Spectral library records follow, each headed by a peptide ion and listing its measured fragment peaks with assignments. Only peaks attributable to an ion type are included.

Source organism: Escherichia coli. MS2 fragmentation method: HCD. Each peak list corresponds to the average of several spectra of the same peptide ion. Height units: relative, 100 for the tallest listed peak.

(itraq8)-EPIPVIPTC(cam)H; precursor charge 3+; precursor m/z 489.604
102.055 : 9 Imm-E
110.072 : 25 Imm-H
156.077 : 20 y1
305.212 : 16 intact tag
316.107 : 18 y2
341.128 : 16 PTC(cam)-H2O internal
359.140 : 9 PTC(cam) internal
434.253 : 100 b1
514.209 : 38 y4
531.308 : 21 b2
644.390 : 14 b3
Confidence in the match: 0.99

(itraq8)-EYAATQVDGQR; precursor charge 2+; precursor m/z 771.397
101.072 : 5 Imm-Q
136.077 : 6 Imm-Y
158.093 : 6 y1-NH3
175.120 : 33 y1
186.088 : 5 GQ internal
305.210 : 6 intact tag
343.173 : 5 y3-NH3
360.201 : 100 y3
406.259 : 7 a1
434.255 : 51 b1
475.229 : 6 y4
569.324 : 6 a2
597.319 : 14 b2
668.356 : 14 b3
739.396 : 9 b4
803.404 : 7 y7
874.446 : 12 y8
945.479 : 15 y9
968.499 : 5 b6
1108.545 : 28 y10
1182.596 : 7 b8
Confidence in the match: 0.99

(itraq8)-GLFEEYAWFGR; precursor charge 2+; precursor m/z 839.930
102.056 : 20 Imm-E
136.077 : 65 Imm-Y
158.094 : 25 y1-NH3
159.093 : 97 Imm-W
175.121 : 78 y1
232.143 : 23 y2
259.095 : 44 EE internal
305.212 : 27 intact tag
362.185 : 21 y3-NH3
362.235 : 100 b1
379.212 : 20 y3
447.326 : 31 a2
475.320 : 45 b2
799.394 : 34 y6
880.477 : 30 b5
928.434 : 23 y7
1057.481 : 21 y8
1114.582 : 30 b7
1204.548 : 34 y9
1317.636 : 20 y10
Confidence in the match: 0.99

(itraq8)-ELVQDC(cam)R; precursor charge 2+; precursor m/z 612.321
102.056 : 10 Imm-E
133.044 : 6 Imm-C(cam)
158.093 : 8 y1-NH3
175.120 : 26 y1
305.211 : 4 intact tag
318.125 : 12 y2-NH3
335.152 : 100 y2
434.255 : 33 b1
547.340 : 17 b2
578.239 : 5 y4
646.409 : 10 b3
677.307 : 7 y5
790.392 : 14 y6
889.497 : 16 b5
Confidence in the match: 0.99